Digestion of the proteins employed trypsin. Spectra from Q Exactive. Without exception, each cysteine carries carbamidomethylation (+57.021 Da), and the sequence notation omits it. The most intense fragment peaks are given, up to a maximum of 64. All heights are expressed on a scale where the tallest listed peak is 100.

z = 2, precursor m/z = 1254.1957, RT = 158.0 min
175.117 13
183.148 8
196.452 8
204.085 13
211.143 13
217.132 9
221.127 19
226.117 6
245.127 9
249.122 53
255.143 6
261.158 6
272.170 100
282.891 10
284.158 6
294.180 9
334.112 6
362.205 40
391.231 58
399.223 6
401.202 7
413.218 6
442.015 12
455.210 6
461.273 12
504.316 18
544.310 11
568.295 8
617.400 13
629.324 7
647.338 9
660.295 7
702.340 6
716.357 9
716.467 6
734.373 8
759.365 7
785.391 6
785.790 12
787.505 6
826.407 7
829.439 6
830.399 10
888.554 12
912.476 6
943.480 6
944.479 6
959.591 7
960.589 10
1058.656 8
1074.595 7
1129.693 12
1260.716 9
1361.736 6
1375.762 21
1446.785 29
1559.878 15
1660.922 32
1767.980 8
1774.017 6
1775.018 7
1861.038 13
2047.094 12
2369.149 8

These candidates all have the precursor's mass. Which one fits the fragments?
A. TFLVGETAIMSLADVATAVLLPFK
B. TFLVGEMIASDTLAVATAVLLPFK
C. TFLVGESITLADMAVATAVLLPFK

Option C: TFLVGESITLADMAVATAVLLPFK. Matching the b and y ions to the spectrum gives 15 for A, 16 for B and 22 for C.

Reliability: near certain, 99%
Peak labels:
183.148 internal LP-CO
211.143 internal LP
217.132 internal PF-CO
221.127 a2
245.127 internal PF
249.122 b2
261.158 internal FL
294.180 y2
362.205 b3
391.231 y3
399.223 internal LVGE
401.202 internal TLAD
461.273 b4
504.316 y4
617.400 y5
629.324 b6-H2O
647.338 b6
716.357 b7-H2O
716.467 y6
734.373 b7
787.505 y7
829.439 b8-H2O
888.554 y8
959.591 y9
1058.656 y10
1129.693 y11
1375.762 y13
1446.785 y14
1559.878 y15
1660.922 y16
1774.017 y17
1775.018 y17 M+1
1861.038 y18
2047.094 y20